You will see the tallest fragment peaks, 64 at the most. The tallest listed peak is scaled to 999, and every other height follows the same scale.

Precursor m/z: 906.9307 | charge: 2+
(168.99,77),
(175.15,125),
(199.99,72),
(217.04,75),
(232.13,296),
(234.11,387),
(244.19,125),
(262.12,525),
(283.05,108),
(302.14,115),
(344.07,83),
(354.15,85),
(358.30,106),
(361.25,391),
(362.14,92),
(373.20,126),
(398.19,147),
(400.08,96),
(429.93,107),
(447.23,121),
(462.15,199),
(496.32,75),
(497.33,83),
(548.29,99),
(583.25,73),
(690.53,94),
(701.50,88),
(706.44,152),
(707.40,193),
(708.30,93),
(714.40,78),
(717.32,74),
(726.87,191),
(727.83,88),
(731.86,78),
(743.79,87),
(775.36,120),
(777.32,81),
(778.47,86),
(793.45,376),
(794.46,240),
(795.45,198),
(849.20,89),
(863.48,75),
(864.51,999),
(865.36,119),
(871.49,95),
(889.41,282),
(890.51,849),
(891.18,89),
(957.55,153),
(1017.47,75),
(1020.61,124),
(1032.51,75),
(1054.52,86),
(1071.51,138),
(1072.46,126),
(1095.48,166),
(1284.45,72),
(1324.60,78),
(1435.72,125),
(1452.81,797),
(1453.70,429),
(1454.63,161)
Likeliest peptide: NFVPANVNSYSFDNPK (98%)
Mods: none
Calculated monoisotopic mass: 1811.8479 Da
Mass error: -0.6 ppm
Bond coverage: 6 of 15
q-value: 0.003
Measured neutral mass: 1811.847 Da
Residues whose order the peaks leave open: N1-F2, P4-V7, S9-Y10, S11-D13, N14-K16
Ion assignments: {"y3 +NPK": 358.30, "y6 +SFD": 707.40, "y8 +SY": 957.55, "y9 +N": 1071.51, "y13": 1452.81, "y13++": 726.87, "b2 +NF": 262.12, "b3 +V": 361.25, "y9-NH3": 1054.52, "y13-NH3": 1435.72, "b3-NH3": 344.07, "a2": 234.11, "a7": 714.40, "y2 or b2-H2O": 244.19, "b3 13C": 362.14, "y6 13C": 708.30, "y13 13C": 1453.70}

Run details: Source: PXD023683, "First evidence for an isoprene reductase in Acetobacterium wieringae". Conditions of this sample: organism: enrichment culture (Acetobacterium wieringae and Comamonas sp.); material: cells; medium: H2/bicarbonate minimal medium; treatment: no isoprene; time: 10 days. Protease for the digest: trypsin. The spectra come from Orbitrap Fusion Lumos, and fragmentation was by HCD. Fragment masses are of low resolution, good to about 0.5 m/z.